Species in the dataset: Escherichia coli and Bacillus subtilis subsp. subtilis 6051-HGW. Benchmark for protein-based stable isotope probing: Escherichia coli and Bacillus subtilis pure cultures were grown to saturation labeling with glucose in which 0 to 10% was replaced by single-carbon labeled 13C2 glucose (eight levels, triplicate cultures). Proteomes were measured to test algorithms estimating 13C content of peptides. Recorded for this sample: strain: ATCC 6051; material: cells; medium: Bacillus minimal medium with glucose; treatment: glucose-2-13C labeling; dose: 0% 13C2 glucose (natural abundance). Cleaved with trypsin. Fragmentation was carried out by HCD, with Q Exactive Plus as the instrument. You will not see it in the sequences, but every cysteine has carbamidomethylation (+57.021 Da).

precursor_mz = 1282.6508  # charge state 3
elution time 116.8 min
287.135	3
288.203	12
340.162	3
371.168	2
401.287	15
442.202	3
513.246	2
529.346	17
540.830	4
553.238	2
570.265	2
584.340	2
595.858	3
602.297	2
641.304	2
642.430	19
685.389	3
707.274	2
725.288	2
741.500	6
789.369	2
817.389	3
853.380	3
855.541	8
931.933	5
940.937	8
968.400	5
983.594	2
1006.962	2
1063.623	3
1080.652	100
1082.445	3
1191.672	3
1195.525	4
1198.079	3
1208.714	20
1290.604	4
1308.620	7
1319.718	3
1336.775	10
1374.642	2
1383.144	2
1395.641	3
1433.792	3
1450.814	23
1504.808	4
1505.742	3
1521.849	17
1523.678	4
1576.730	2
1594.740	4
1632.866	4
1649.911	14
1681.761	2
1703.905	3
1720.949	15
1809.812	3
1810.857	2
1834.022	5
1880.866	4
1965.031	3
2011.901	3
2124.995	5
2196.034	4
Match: EM[+15.9949]SDFTKNNILSQASQAMLAQANQQPQNVLQLLR (medium, 65%); or EMSDFTKNNILSQASQAM[+15.9949]LAQANQQPQNVLQLLR (very low, 30%)
The peaks do not settle the modification site.
Source protein: Flagellin (hag, A0A0C3LSR1)
Labelled peaks under the best match: 287.135 -> internal SQA; 288.203 -> y2; 340.162 -> internal PQN; 371.168 -> internal NQQ; 401.287 -> y3; 442.202 -> internal QANQ; 529.346 -> y4; 540.830 -> y9^2; 642.430 -> y5; 741.500 -> y6; 789.369 -> b14-18^2; 855.541 -> y7; 983.594 -> y8; 1006.962 -> b18^2; 1063.623 -> y9-17; 1080.652 -> y9; 1208.714 -> y10; 1336.775 -> y11; 1374.642 -> b25-18^2; 1433.792 -> y12-17; 1450.814 -> y12; 1521.849 -> y13; 1649.911 -> y14; 1703.905 -> y15-17; 1720.949 -> y15; 1834.022 -> y16